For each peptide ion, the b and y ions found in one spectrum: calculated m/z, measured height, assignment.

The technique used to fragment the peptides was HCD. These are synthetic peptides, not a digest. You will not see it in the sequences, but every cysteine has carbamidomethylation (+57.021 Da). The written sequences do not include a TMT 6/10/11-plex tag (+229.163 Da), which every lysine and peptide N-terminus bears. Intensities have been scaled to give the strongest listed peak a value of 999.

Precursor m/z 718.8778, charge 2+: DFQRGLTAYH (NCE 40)
```
156.077 [999] (y1)
319.140 [100] (y2)
345.197 [220] (b1)
390.177 [20] (y3)
409.219 [20] (y7++)
417.227 [10] (b5++)
491.225 [10] (y4)
492.266 [50] (b2)
524.293 [70] (b7++)
559.811 [60] (b8++)
620.324 [60] (b3)
641.343 [50] (b9++)
661.330 [20] (y6)
776.425 [20] (b4)
817.432 [40] (y7)
1047.578 [30] (b7)
1092.558 [50] (y9)
1118.616 [20] (b8)
1281.679 [30] (b9)
```

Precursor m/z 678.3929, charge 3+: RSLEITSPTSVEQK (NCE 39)
```
193.639 [20] (b1++)
237.155 [30] (b2++)
293.697 [40] (b3++)
358.219 [599] (b4++)
376.276 [799] (y1)
386.271 [70] (b1)
414.761 [150] (b5++)
465.285 [280] (b6++)
473.303 [40] (b2)
504.334 [769] (y2)
508.801 [430] (b7++)
509.293 [250] (y7++)
557.327 [90] (b8++)
607.851 [240] (b9++)
633.377 [999] (y3)
651.367 [200] (b10++)
700.901 [30] (b11++)
715.430 [300] (b4)
732.445 [240] (y4)
765.422 [50] (b12++)
819.477 [350] (y5)
828.514 [90] (b5)
920.525 [180] (y6)
929.562 [90] (b6)
1016.594 [160] (b7)
1017.578 [190] (y7)
1104.610 [30] (y8)
1214.694 [10] (b9)
1301.726 [20] (b10)
```

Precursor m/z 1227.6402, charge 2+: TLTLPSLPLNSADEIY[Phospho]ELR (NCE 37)
```
175.119 [190] (y1)
288.203 [150] (y2)
331.218 [360] (b1)
444.302 [380] (b2)
545.350 [999] (b3)
658.434 [599] (b4)
660.275 [50] (y4)
773.359 [60] (y5)
842.518 [180] (b6)
902.402 [110] (y6)
955.603 [210] (b7)
1017.429 [50] (y7)
1175.498 [50] (y9)
1289.541 [50] (y10)
1499.678 [210] (y12)
1796.847 [150] (y15)
```

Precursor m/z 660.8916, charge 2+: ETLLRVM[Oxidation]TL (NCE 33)
```
132.102 [80] (y1)
233.150 [569] (y2)
359.213 [999] (b1)
380.185 [210] (y3)
421.768 [759] (b5++)
460.260 [310] (b2)
471.303 [210] (b6++)
544.820 [350] (b7++)
573.345 [749] (b3)
595.344 [659] (b8++)
635.354 [80] (y5)
686.429 [410] (b4)
748.439 [110] (y6)
861.523 [110] (y7)
962.570 [320] (y8)
```

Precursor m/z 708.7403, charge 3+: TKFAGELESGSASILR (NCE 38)
```
175.119 [829] (y1)
288.203 [130] (y2)
331.218 [170] (b1)
344.742 [200] (b2++)
401.287 [70] (y3)
418.276 [200] (b3++)
453.794 [250] (b4++)
482.305 [240] (b5++)
488.319 [120] (y4)
546.826 [999] (b6++)
559.356 [80] (y5)
603.368 [340] (b7++)
646.388 [110] (y6)
667.890 [509] (b8++)
688.476 [70] (b2)
703.410 [230] (y7)
711.406 [240] (b9++)
739.916 [170] (b10++)
783.432 [180] (b11++)
790.442 [539] (y8)
818.951 [50] (b12++)
835.544 [50] (b3)
862.467 [50] (b13++)
897.502 [60] (y15++)
906.581 [70] (b4)
919.484 [280] (y9)
963.603 [60] (b5)
975.551 [50] (b15++)
1032.568 [250] (y10)
1092.645 [120] (b6)
1161.611 [60] (y11)
1218.632 [220] (y12)
1289.670 [210] (y13)
1334.772 [40] (b8)
1436.738 [150] (y14)
1636.895 [30] (b12)
```

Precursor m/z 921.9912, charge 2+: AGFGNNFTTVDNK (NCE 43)
```
301.207 [609] (b1)
358.229 [649] (b2)
376.276 [390] (y1)
490.319 [999] (y2)
505.297 [380] (b3)
562.319 [210] (b4)
605.346 [310] (y3)
676.362 [350] (b5)
704.414 [120] (y4)
790.405 [440] (b6)
805.462 [110] (y5)
906.509 [90] (y6)
937.473 [150] (b7)
1038.521 [80] (b8)
1053.578 [40] (y7)
1139.568 [40] (b9)
1167.621 [20] (y8)
1353.664 [30] (b11)
1467.707 [10] (b12)
```

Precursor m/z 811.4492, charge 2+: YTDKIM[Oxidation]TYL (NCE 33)
```
295.165 [80] (y2)
393.234 [310] (b1)
396.213 [20] (y3)
483.787 [290] (b4++)
494.281 [110] (b2)
540.329 [599] (b5++)
543.248 [30] (y4)
609.308 [999] (b3)
613.846 [400] (b6++)
664.370 [480] (b7++)
745.902 [549] (b8++)
966.566 [70] (b4)
1013.590 [210] (y6)
1079.650 [60] (b5)
1128.617 [40] (y7)
1229.665 [60] (y8)
```

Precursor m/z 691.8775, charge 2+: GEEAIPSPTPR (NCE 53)
```
175.119 [230] (y1)
272.172 [210] (y2)
287.192 [170] (b1)
416.234 [380] (b2)
470.272 [50] (y4)
545.277 [999] (b3)
557.304 [10] (y5)
616.314 [669] (b4)
654.357 [40] (y6)
729.398 [120] (b5)
838.478 [10] (y8)
```

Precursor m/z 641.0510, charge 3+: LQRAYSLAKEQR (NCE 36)
```
175.119 [689] (y1)
303.178 [999] (y2)
314.211 [90] (b3++)
343.254 [120] (b1)
430.761 [30] (y5++)
431.261 [40] (b5++)
432.220 [30] (y3)
471.313 [40] (b2)
474.777 [50] (b6++)
487.303 [40] (y6++)
530.819 [50] (y7++)
531.319 [70] (b7++)
612.351 [40] (y8++)
647.869 [110] (y9++)
725.920 [20] (y10++)
745.466 [140] (b9++)
789.478 [50] (y4)
789.949 [50] (y11++)
809.988 [629] (b10++)
860.515 [130] (y5)
861.514 [80] (b5)
874.017 [709] (b11++)
```

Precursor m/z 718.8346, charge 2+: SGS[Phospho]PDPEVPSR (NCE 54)
```
175.119 [999] (y1)
262.151 [110] (y2)
317.202 [579] (b1)
359.204 [450] (y3)
374.224 [400] (b2)
458.272 [529] (y4)
587.315 [40] (y5)
684.367 [539] (y6)
753.302 [30] (b5)
```

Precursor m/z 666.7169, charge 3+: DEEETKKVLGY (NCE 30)
```
182.081 [50] (y1)
345.197 [650] (b1)
474.240 [325] (b2)
583.389 [125] (y6++)
595.819 [250] (b6++)
603.282 [350] (b3)
633.913 [999] (y7++)
698.434 [474] (y8++)
732.325 [375] (b4)
762.956 [400] (y9++)
808.513 [125] (y5)
823.982 [100] (b8++)
827.477 [600] (y10++)
```

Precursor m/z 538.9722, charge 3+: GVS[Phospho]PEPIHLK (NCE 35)
```
287.192 [30] (b1)
313.713 [999] (y3++)
370.255 [40] (y4++)
376.276 [529] (y1)
386.260 [90] (b2)
418.781 [480] (y5++)
483.303 [10] (y6++)
489.360 [699] (y2)
531.829 [170] (y7++)
553.258 [50] (b3)
563.778 [50] (b8++)
626.419 [460] (y3)
739.503 [60] (y4)
779.354 [220] (b5)
836.556 [70] (y5)
989.491 [40] (b7)
```